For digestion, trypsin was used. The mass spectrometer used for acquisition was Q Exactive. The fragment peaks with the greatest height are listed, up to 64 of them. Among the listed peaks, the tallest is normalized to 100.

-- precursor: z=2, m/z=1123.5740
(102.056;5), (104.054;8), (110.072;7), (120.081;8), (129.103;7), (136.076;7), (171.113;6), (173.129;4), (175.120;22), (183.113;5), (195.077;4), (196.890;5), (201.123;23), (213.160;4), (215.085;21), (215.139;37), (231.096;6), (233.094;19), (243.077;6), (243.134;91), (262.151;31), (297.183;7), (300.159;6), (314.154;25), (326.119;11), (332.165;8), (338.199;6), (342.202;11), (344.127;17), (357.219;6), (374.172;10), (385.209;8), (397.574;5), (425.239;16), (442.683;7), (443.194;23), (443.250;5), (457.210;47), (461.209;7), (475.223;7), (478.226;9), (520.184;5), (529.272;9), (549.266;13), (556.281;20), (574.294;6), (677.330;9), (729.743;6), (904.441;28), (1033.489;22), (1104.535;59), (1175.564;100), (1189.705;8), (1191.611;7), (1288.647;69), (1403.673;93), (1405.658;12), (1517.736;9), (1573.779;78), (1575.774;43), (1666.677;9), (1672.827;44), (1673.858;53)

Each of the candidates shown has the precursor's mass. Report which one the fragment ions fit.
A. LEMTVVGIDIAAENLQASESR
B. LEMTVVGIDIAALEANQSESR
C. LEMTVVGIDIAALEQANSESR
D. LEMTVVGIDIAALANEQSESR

Option A.

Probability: 99%
Interpreted peaks:
102.056 imm. E
104.054 imm. M
171.113 int. GI
173.129 int. TV-CO
175.120 y(1)
183.113 int. TV-H2O
201.123 int. TV
215.085 int. MT-H2O
215.139 a(2)
233.094 int. MT
243.134 b(2)
262.151 y(2)
314.154 int. MTV-H2O
332.165 int. MTV
342.202 int. IDI
374.172 b(3)
385.209 int. VGID
457.210 b(4)-H2O
461.209 int. EMTV
475.223 b(4)
478.226 y(4)
549.266 y(5)
556.281 b(5)-H2O
574.294 b(5)
677.330 y(6)
904.441 y(8)
1033.489 y(9)
1104.535 y(10)
1175.564 y(11)
1288.647 y(12)
1403.673 y(13)
1573.779 y(15)
1672.827 y(16)